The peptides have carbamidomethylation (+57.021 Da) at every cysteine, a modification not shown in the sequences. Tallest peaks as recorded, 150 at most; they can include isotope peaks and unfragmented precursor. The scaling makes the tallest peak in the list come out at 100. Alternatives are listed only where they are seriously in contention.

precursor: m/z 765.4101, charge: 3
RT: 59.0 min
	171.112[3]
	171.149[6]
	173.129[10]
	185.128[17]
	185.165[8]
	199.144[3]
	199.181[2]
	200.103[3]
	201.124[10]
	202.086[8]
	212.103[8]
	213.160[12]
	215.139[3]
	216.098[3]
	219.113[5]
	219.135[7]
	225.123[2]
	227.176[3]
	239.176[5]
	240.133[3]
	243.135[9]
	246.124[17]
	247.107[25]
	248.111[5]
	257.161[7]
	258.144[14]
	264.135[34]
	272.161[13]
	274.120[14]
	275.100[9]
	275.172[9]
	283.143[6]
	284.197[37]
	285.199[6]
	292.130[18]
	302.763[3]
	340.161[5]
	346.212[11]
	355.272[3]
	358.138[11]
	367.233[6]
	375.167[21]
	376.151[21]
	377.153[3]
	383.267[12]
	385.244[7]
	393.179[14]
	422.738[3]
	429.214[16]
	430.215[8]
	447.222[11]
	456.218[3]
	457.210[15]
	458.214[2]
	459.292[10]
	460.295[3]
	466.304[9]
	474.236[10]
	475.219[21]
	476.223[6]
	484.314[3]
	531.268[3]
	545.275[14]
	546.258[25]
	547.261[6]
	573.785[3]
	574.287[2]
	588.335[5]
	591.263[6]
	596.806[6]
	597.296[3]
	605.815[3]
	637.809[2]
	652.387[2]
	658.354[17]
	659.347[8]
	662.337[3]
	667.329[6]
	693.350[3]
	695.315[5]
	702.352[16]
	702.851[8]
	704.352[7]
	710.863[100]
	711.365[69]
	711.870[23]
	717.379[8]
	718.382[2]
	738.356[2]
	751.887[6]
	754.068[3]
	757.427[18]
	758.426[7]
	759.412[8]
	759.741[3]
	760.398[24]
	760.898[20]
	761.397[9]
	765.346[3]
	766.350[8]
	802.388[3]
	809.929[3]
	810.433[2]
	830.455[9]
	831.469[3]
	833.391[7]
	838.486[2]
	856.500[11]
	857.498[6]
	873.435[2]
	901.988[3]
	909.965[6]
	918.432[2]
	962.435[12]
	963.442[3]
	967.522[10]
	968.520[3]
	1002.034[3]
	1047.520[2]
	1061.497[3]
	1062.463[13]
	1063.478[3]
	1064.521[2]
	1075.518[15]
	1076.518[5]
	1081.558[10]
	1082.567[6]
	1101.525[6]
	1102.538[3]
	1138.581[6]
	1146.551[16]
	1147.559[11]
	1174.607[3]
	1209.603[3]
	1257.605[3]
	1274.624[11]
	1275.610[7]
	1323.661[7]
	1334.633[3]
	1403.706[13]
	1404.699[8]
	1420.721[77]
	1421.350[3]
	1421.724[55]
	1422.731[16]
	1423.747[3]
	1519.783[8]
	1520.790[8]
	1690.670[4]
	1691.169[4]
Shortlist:
1) QYTVALVVPNQNHLEELAQK [99%]
Formula: C102H164N28O32
Explained intensity: 73%
Cleavages seen: 15 of 19
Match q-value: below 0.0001
Order not shown by the fragments: Q1-Y2, A5-L6, N10-Q11, Q19-K20
Interpreted peaks: 171.11 = int(VA); 171.15 = int(VV-CO); 173.13 = int(TV-CO); 185.13 = int(AL); 185.17 = int(LV-CO); 199.14 = int(VV); 200.10 = int(AQ); 201.12 = int(TV); 212.10 = int(PN); 213.16 = int(LV); 215.14 = int(LE-CO); 225.12 = int(LE-H2O); 243.14 = int(LE); 257.16 = y2-H2O; 258.14 = y2-NH3; 264.14 = a2; 272.16 = int(TVA); 274.12 = b2-H2O; 275.10 = b2-NH3; 275.17 = y2; 284.20 = int(VAL); 285.20 = int(VAL) isotope; 292.13 = b2; 340.16 = int(PNQ); 346.21 = y3; 375.17 = b3-H2O; 376.15 = b3-NH3; 377.15 = b3-NH3 isotope; 383.27 = int(VALV); 385.24 = int(TVAL); 393.18 = b3; 459.29 = y4; 460.30 = y4 isotope; 474.24 = b4-H2O; 475.22 = b4-NH3; 476.22 = b4-NH3 isotope; 545.28 = b5-H2O; 546.26 = b5-NH3; 547.26 = b5-NH3 isotope; 588.34 = y5; 591.26 = int(PNQNH); 596.81 = y10-NH3^2+; 658.35 = b6-H2O; 659.35 = b6-NH3; 662.34 = y11^2+; 702.35 = y12-NH3^2+; 702.85 = y12-NH3^2+ isotope; 704.35 = int(PNQNHL); 710.86 = y12^2+; 711.37 = y12^2+ isotope; 711.87 = y12^2+ 2nd isotope; 717.38 = y6; 718.38 = y6 isotope; 751.89 = y13-NH3^2+; 757.43 = b7-H2O; 758.43 = b7-H2O isotope; 759.41 = p-H2O^3+; 759.74 = p-H2O^3+ isotope; 760.40 = y13^2+; 760.90 = y13^2+ isotope; 761.40 = y13^2+ 2nd isotope; 809.93 = y14^2+; 810.43 = y14^2+ isotope; 830.46 = y7; 856.50 = b8-H2O; 857.50 = b8-H2O isotope; 901.99 = y16^2+; 909.97 = b16-NH3^2+; 967.52 = y8; 968.52 = y8 isotope; 1081.56 = y9; 1082.57 = y9 isotope; 1323.66 = y11; 1403.71 = y12-NH3; 1404.70 = y12-NH3 isotope; 1420.72 = y12; 1421.72 = y12 isotope; 1422.73 = y12 2nd isotope; 1519.78 = y13; 1520.79 = y13 isotope

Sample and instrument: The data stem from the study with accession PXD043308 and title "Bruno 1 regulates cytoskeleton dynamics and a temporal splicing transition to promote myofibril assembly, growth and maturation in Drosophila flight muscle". Source organism: Drosophila melanogaster. Experimental condition: material: flight muscle. Cleavage enzyme: trypsin. The instrument in this experiment was Q Exactive HF; ions were fragmented by HCD.